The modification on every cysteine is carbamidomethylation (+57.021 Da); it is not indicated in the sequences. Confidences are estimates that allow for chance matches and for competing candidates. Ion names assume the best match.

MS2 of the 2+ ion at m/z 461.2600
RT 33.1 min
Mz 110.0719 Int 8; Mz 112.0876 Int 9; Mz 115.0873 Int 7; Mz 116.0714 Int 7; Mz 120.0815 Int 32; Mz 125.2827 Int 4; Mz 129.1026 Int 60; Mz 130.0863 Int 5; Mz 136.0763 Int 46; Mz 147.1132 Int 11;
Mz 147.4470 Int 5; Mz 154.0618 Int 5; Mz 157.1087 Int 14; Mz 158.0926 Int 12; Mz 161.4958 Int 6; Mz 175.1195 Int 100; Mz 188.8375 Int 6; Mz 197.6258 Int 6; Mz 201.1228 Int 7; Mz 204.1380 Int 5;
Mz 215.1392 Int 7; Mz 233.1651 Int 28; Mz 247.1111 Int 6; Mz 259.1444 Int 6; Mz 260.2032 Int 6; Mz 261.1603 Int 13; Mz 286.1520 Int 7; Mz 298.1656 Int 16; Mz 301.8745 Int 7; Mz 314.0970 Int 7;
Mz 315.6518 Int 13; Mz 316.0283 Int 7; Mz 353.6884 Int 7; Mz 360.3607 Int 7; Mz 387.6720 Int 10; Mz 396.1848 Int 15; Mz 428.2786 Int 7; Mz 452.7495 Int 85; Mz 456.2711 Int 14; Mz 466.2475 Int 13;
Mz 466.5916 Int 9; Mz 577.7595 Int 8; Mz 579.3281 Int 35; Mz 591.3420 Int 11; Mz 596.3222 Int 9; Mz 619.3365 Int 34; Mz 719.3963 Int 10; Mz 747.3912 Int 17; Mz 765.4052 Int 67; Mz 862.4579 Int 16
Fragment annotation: 175.1195 = y1, 466.2475 = y3, 579.3281 = y4, 765.4052 = y5, 456.2711 = b3, 619.3365 = b4, 747.3912 = b5, 157.1087 = y1-H2O, 158.0926 = y1-NH3, 286.1520 = y2-NH3, 428.2786 = a3, 591.3420 = a4, 719.3963 = a5, 452.7495 = prec-NH3(2+), 112.0876 = R-NH3 immonium, 136.0763 = Y immonium
Rank 1: RWLYQR (prob. 90%)
Mods: none
Formula: C43H64N14O9
Bonds covered: 5 of 5
Neutral mass: 920.505 Da
Residues whose order the peaks leave open: none

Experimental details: Source species: Homo sapiens. Enzymatic digestion was performed using trypsin. For these spectra the fragmentation method was HCD.